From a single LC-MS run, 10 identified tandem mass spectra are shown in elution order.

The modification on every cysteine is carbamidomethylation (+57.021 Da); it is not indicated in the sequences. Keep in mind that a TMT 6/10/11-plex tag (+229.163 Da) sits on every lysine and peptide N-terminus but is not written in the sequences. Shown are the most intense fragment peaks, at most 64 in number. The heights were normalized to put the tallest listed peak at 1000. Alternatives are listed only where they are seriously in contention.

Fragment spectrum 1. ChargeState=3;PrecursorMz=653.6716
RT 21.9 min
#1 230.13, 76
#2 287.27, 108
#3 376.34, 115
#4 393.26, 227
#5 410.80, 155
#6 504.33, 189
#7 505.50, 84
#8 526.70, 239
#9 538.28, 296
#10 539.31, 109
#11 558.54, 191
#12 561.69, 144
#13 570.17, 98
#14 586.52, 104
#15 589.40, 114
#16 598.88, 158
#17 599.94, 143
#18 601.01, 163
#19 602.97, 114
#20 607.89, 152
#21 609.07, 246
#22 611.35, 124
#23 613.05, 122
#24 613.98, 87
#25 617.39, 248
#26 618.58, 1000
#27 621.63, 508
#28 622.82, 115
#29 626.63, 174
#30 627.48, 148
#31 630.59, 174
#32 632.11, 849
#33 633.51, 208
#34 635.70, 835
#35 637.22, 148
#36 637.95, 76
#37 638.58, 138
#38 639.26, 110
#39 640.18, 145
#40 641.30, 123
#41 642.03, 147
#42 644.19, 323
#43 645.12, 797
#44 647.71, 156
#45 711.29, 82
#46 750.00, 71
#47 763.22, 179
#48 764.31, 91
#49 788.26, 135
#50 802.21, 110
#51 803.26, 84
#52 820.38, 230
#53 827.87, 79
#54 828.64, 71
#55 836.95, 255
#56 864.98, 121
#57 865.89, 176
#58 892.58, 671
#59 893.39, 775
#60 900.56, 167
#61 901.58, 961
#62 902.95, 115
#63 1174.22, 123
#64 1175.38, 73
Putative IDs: {"GPPGPQGPAGEQGPRGDR": "almost certain, 99%"}
Modifications: only the fixed ones | Explained intensity: 25% | From protein: Collagen alpha-1(II) chain (COL2A1, P02458) | Order not fixed by the main ion series: P3-G4, P5-Q6, P8-E11, Q12-D17
Peak assignments:
287.27: b1
393.26: y7++
538.28: b4
539.31: b4 isotope
558.54: y17+++
570.17: y11++
598.88: y12++
617.39: b5-H2O
639.26: y6-H2O
640.18: y6-NH3
647.71: precursor-H2O+++
711.29: y14++
763.22: b6
764.31: b6 isotope
788.26: y16++
820.38: b7
827.87: y17-H2O++
836.95: y17++
893.39: b17++

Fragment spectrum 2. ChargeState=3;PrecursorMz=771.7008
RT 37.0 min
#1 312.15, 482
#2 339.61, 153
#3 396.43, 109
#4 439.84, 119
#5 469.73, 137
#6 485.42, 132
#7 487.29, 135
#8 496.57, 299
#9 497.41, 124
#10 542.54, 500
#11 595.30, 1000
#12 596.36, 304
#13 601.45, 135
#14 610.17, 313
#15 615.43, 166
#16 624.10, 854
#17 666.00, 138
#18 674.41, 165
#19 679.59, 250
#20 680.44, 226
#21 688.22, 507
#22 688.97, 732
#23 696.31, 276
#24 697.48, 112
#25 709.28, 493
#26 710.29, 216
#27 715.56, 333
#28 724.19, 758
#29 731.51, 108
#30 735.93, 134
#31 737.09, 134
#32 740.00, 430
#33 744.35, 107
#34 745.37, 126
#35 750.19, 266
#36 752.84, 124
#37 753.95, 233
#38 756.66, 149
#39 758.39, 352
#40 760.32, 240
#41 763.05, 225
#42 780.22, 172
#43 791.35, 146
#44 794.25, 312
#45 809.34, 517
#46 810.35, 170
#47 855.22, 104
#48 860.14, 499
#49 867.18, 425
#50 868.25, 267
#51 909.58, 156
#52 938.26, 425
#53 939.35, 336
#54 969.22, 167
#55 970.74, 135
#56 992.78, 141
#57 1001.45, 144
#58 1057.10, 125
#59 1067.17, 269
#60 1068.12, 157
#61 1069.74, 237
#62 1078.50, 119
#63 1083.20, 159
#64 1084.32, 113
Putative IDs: {"HEVTICNYEASANPADHR": "almost certain, 99%"}
Modifications: only the fixed ones | Explained intensity: 49% | From protein: PITH domain-containing protein 1 (PITHD1, Q9GZP4) | Order not fixed by the main ion series: H1-E2, V3-T4, N13-D16, H17-R18
Peak assignments:
312.15: y2
469.73: y9++
485.42: b6++
542.54: b7++
595.30: y5 or b3
624.10: b8++
688.22: b9++
696.31: b4
697.48: b4 isotope
709.28: y6
710.29: y6 isotope
724.19: b10++
752.84: y13++
780.22: y7
791.35: b5-H2O
809.34: b5 or y14++
860.14: y15++ or b13++
867.18: y8
868.25: y8 isotope
909.58: y16++
938.26: y9
1001.45: b16++

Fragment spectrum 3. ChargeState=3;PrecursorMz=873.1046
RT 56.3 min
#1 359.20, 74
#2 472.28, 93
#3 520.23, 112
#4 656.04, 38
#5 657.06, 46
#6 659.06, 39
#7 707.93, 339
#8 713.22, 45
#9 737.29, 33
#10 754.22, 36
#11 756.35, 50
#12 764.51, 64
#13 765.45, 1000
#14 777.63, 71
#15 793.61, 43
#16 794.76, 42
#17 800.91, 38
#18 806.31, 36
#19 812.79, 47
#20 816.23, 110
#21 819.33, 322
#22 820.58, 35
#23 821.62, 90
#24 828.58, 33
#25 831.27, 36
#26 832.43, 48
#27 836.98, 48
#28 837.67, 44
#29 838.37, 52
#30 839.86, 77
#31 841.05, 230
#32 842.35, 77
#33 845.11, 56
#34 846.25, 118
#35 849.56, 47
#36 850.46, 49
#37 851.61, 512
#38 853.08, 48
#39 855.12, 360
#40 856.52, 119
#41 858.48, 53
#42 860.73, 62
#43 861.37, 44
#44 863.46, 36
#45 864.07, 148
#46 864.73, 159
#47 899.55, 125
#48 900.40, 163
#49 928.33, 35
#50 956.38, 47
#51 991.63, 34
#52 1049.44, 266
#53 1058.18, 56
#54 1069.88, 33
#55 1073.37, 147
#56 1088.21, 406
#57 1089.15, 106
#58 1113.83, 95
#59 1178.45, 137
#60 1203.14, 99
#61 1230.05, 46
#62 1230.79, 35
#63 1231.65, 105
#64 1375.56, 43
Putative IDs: {"ELPTSQKGDDGPDIADEESR": "almost certain, 99%"}
Modifications: only the fixed ones | Explained intensity: 40% | From protein: Histone-lysine N-methyltransferase 2D (KMT2D, O14686) | Order not fixed by the main ion series: P3-K7, G8-D9, G11-P12, A15-D16, S19-R20
Peak assignments:
359.20: b1
472.28: b2
520.23: y4
707.93: b9++
765.45: b10++
819.33: y7
842.35: b12++
900.40: b13++
956.38: b14++
1049.44: b16++
1073.37: y18++
1113.83: b17++
1178.45: b18++
1375.56: y13

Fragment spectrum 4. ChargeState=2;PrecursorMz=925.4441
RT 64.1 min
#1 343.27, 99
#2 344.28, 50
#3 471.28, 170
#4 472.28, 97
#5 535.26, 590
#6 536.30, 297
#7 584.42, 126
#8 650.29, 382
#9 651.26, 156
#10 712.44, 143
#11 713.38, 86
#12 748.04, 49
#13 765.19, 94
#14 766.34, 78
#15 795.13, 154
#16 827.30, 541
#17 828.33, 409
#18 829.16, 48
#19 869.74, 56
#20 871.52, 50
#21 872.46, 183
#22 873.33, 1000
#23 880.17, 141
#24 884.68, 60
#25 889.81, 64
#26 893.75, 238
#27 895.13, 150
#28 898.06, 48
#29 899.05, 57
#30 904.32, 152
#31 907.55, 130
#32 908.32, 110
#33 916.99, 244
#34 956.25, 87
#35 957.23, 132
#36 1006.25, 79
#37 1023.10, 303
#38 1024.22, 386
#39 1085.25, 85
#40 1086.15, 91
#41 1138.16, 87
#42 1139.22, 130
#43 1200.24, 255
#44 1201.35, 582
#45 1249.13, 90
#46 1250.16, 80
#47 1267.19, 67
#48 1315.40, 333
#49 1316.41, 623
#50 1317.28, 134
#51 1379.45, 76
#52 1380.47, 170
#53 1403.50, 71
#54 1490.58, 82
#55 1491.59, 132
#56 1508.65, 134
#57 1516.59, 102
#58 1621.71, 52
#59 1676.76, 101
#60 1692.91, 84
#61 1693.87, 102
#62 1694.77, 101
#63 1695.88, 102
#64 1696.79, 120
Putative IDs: {"LQLQDEEDDSLCR": "almost certain, 99%"}
Modifications: only the fixed ones | Explained intensity: 32% | From protein: E3 ubiquitin-protein ligase RNF34 (RNF34, Q969K3) | Order not fixed by the main ion series: S10-R13
Peak assignments:
343.27: b1
471.28: b2
535.26: y4
584.42: b3
650.29: y5
651.26: y5 isotope
712.44: b4
713.38: b4 isotope
748.04: y6-NH3
765.19: y6
827.30: b5
956.25: b6
1006.25: y8-NH3
1023.10: y8
1085.25: b7
1138.16: y9
1315.40: b9
1379.45: y11
1490.58: y12-NH3

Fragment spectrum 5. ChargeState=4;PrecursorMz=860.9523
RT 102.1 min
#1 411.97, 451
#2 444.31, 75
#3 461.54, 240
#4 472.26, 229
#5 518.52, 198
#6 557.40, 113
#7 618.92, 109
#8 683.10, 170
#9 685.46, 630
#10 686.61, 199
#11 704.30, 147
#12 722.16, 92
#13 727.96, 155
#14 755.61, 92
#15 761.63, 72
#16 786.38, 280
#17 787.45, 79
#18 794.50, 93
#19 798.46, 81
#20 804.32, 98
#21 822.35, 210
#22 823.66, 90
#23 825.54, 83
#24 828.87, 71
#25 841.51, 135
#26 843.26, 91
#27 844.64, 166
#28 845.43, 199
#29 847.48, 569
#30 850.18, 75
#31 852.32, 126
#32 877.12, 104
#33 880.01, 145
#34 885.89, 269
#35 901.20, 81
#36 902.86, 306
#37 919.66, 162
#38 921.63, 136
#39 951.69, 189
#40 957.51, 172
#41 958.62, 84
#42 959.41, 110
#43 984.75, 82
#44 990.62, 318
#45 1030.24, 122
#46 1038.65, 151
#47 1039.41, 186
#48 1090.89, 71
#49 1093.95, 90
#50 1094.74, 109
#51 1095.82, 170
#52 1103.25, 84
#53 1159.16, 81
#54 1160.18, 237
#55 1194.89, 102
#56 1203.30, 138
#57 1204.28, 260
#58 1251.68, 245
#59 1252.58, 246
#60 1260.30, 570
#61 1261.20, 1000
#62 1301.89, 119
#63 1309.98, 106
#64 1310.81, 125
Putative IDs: {"LTLQHVNSNQCLDKATEEDSQVPSIR": "almost certain, 99%"}
Modifications: only the fixed ones | Explained intensity: 54% | From protein: Polypeptide N-acetylgalactosaminyltransferase 1 (GALNT1, Q10472) | Order not fixed by the main ion series: L1-T2, K14-A15, S20-V22, P23-R26
Peak assignments:
411.97: b5++
444.31: b2
461.54: b6++
472.26: y4
518.52: b7++
557.40: b3
618.92: b9++
683.10: b10++
685.46: b4
686.61: b4 isotope
727.96: b15+++
761.63: b16+++
786.38: y7
787.45: y7 isotope
822.35: b5
845.43: y13++
847.48: b18+++
877.12: b13++
902.86: y14++
919.66: y22+++
921.63: b6
959.41: y15++
990.62: b22+++
1039.41: y16++
1090.89: b15++
1103.25: y17++
1160.18: y18++
1260.30: y11 or y20++
1309.98: y21++

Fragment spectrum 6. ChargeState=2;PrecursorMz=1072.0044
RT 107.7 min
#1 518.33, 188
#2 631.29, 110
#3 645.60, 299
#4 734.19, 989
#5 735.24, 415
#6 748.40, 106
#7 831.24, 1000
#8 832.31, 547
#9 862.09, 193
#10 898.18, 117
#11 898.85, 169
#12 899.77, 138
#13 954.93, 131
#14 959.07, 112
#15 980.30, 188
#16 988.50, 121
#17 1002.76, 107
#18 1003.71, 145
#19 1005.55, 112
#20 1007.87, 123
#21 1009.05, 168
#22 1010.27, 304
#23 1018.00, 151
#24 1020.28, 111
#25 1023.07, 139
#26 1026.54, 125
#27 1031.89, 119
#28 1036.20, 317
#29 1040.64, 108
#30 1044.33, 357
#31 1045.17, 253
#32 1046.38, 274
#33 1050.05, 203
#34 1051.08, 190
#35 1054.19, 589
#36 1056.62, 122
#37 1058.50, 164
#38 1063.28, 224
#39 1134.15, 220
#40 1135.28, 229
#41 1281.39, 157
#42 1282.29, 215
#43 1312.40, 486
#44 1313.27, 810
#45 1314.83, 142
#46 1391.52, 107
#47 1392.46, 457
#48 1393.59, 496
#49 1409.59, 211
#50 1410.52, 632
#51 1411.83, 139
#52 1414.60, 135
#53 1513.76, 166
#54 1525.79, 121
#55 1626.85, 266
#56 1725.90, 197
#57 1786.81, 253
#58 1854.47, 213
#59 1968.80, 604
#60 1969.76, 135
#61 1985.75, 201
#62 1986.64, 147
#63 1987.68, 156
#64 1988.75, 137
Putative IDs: {"QCTDQFGMDTVLVEDR": "highly likely, 90%"}
Modifications: only the fixed ones | Explained intensity: 29% | From protein: Glycosaminoglycan xylosylkinase (FAM20B, O75063) | Order not fixed by the main ion series: Q1-D4, F6-D9, T10-V11, L12-D15
Peak assignments:
631.29: y5
734.19: b4
735.24: b4 isotope
831.24: y7
832.31: y7 isotope
1281.39: y11
1312.40: b9
1391.52: y12-H2O
1409.59: y12
1968.80: b15
1969.76: b15 isotope

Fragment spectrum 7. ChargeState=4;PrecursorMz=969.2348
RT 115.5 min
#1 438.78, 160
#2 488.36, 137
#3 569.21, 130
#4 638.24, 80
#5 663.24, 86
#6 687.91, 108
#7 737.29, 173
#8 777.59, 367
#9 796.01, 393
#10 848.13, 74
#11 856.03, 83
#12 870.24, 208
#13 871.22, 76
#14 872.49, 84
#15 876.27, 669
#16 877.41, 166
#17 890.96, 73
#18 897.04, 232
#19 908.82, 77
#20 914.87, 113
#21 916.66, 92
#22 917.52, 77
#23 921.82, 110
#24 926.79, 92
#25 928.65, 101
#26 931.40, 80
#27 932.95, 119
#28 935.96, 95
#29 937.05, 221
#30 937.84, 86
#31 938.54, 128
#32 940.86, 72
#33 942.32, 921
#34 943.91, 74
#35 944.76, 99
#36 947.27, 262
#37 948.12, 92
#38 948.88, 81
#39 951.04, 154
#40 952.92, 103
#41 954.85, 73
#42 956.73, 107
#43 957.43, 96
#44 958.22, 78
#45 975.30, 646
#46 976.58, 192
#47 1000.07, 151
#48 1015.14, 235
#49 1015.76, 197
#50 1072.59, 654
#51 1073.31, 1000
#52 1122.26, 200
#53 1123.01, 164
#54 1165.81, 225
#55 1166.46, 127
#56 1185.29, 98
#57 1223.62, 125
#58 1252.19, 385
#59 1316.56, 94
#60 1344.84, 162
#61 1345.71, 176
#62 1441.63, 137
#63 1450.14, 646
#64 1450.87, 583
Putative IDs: {"SSMQNVVPIGEGDSVDVPQDSESQLQEQEKR": "almost certain, 99%"}
Modifications: only the fixed ones | Explained intensity: 44% | From protein: Pleckstrin homology domain-containing family A member 6 (PLEKHA6, Q9Y2H5) | Order not fixed by the main ion series: S1-Q4, N5-V6, I9-G10, S14-V15, V17-D20, S21-E22, S23-R31
Peak assignments:
663.24: b4
687.91: y9++
777.59: y18+++ or b5
796.01: y11++
876.27: b6
877.41: b6 isotope
957.43: b7-H2O
975.30: b7
1015.76: y15++
1072.59: b8
1073.31: y16++
1166.46: y18++
1223.62: y19++
1252.19: y20++
1316.56: y21++
1450.14: y24++

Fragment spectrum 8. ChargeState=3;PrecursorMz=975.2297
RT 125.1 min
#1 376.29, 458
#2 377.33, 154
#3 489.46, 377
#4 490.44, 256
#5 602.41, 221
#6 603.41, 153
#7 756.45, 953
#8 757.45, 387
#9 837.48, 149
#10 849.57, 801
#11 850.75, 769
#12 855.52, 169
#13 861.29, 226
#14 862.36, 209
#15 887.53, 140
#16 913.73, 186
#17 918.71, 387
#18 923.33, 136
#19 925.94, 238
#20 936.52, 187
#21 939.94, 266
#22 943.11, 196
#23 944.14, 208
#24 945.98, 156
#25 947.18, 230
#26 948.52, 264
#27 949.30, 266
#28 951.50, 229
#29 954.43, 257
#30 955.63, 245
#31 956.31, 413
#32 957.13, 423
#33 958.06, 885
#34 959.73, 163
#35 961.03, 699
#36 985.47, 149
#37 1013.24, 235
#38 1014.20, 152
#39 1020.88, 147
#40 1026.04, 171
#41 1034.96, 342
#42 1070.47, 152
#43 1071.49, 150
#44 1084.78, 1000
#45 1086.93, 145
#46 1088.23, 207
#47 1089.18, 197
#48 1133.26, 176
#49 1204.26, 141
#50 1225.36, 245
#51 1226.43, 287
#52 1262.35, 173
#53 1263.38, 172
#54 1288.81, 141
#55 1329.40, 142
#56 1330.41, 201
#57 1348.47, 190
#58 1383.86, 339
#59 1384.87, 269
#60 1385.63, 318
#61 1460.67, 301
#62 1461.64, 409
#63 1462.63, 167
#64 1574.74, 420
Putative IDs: {"TQGPVATEPDKDQGSVVPGLLK": "almost certain, 99%"}
Modifications: only the fixed ones | Explained intensity: 37% | From protein: Microtubule-associated protein 6 (MAP6, Q96JE9) | Order not fixed by the main ion series: T1-T7, P9-D12, G14-S15
Peak assignments:
376.29: y1
377.33: y1 isotope
489.46: y2
602.41: y3
756.45: y5
757.45: y5 isotope
837.48: y6-H2O
849.57: b12++
855.52: y6
913.73: b13++
936.52: y7-H2O
947.18: y14-H2O++
954.43: y7
956.31: y14++
985.47: b15++ or a8
1020.88: y15++
1026.04: b16-H2O++
1034.96: b16++
1084.78: b17++
1133.26: b18++

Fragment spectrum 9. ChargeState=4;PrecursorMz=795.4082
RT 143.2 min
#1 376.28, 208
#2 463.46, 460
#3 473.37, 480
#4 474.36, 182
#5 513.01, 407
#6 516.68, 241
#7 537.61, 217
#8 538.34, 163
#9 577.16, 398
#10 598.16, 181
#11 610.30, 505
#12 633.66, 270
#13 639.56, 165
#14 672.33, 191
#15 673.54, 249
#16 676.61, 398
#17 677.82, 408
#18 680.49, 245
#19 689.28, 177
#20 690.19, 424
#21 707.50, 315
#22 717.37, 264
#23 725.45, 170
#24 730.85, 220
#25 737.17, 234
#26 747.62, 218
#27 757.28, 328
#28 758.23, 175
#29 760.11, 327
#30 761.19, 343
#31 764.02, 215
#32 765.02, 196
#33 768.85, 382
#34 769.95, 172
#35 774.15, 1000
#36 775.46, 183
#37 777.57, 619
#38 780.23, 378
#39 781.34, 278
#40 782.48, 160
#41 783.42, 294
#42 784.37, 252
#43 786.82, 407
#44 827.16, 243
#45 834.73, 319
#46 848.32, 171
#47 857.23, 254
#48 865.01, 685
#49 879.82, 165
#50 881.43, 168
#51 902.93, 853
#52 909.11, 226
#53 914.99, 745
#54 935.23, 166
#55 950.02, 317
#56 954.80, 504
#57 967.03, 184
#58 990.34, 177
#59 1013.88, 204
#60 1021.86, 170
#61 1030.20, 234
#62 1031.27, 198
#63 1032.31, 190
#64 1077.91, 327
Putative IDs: {"LSGTEAHVLGLVNHAVAQNEEGDAAYQR": "highly likely, 90%"}
Modifications: only the fixed ones | Explained intensity: 28% | From protein: Enoyl-CoA hydratase domain-containing protein 2, mitochondrial (ECHDC2, Q86YB7) | Order not fixed by the main ion series: L1-E5, A6-H7, L11-A15, Q18-E21, G22-R28
Peak assignments:
463.46: b7++
513.01: b8++
577.16: b15+++ or y10++
598.16: b10++
610.30: b16+++
676.61: b18+++ or y12++
717.37: b5
761.19: b13++ or y14++
780.23: y7
865.01: b15++
914.99: b16++
950.02: b17++
1021.86: y19++
1077.91: y20++

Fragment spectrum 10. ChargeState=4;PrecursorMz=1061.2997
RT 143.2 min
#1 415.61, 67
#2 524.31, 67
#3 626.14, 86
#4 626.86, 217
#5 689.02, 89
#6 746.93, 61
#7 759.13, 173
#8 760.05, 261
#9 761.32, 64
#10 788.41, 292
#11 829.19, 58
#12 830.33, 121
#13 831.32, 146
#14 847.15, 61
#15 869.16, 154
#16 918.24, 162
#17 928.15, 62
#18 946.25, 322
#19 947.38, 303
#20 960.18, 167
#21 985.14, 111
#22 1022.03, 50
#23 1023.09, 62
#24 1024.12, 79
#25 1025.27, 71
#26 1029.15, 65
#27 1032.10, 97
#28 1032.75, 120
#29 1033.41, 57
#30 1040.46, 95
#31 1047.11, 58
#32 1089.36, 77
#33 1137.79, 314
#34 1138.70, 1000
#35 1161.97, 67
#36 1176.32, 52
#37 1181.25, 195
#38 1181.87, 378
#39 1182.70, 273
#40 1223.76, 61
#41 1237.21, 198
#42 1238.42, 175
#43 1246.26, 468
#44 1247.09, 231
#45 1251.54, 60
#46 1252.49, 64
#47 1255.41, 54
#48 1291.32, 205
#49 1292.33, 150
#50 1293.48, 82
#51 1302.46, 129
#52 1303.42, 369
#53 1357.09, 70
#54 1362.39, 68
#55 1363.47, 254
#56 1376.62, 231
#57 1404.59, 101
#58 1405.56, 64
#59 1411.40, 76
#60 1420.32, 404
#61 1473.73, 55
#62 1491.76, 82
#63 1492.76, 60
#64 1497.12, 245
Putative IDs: {"SQEGESVTEDISFLESPNPENKDYEEPKK": "almost certain, 99%"}
Modifications: only the fixed ones | Explained intensity: 44% | From protein: Protein sel-1 homolog 1 (SEL1L, Q9UBV2) | Order not fixed by the main ion series: S1-E3, G4-E5, T8-E9, S12-F13, S16-P19, E20-D23, Y24-E26, P27-K29
Peak assignments:
415.61: y3++
626.14: y6++
760.05: b5
829.19: b6-H2O
830.33: y3
831.32: y15+++
847.15: b6
928.15: b7-H2O
946.25: b7
1032.75: b17++ or y11++
1138.70: b19++
1176.32: b9
1181.87: y14++
1223.76: y26+++
1237.21: y15-H2O++
1246.26: y15++
1251.54: y6
1291.32: b10
1292.33: b10 isotope
1302.46: y16++
1376.62: y17++ or a11
1404.59: b11
1405.56: b11 isotope

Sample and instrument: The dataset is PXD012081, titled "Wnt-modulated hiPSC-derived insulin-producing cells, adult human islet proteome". The sample material stems from Homo sapiens. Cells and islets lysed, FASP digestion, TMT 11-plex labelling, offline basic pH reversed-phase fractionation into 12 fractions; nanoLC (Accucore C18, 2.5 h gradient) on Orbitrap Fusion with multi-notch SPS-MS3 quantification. Sample conditions: run type: fraction series; material: hiPSC-derived pancreatic endocrine cells and adult pancreatic islets (mixed in TMT pool); extract: basic pH reversed-phase peptide fraction. The enzyme used for digestion was trypsin. Peptides were fragmented with CID and the spectra were recorded on Orbitrap Fusion. Low-resolution MS/MS; allow 0.5 m/z on fragment masses.